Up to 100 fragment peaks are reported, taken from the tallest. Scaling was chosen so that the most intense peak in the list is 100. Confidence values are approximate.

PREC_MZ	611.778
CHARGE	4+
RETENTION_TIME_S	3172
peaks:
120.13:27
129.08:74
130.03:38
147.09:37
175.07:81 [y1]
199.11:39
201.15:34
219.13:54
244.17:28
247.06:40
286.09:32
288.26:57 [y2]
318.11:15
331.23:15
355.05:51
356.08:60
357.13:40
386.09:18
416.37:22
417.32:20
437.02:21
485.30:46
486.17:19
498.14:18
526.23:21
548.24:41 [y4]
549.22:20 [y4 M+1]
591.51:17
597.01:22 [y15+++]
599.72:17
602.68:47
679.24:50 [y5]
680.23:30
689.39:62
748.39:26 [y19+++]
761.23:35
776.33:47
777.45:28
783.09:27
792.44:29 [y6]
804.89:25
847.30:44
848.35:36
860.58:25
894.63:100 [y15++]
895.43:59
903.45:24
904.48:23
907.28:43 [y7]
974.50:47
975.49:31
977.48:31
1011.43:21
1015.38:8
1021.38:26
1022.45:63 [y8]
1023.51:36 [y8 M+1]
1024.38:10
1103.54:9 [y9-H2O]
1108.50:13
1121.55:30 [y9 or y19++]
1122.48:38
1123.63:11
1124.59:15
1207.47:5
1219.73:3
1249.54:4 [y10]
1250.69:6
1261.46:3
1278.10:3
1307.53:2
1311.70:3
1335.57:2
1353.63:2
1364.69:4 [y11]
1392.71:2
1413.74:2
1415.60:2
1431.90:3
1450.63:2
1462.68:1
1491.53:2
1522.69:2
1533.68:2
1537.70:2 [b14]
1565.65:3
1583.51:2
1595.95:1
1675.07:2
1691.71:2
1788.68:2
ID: MAETSHPPNDDKVDDIMMELR
Confidence: 99%
Mods: none
Monoisotopic mass: 2443.0818 Da
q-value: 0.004
Protein: Coronin (coro1c.S, Q9PWG8)
Residues: 429-449
Protein's organism: Xenopus laevis
Order not shown by the fragments: M1-A2, E3-H6, P7-D10, K12-V13, M18-E19

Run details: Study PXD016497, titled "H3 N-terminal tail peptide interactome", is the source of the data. This sample is of Xenopus laevis origin. The protease used was trypsin. Measured on Orbitrap Fusion (HCD). MS2 resolution: low (0.5 m/z tolerance).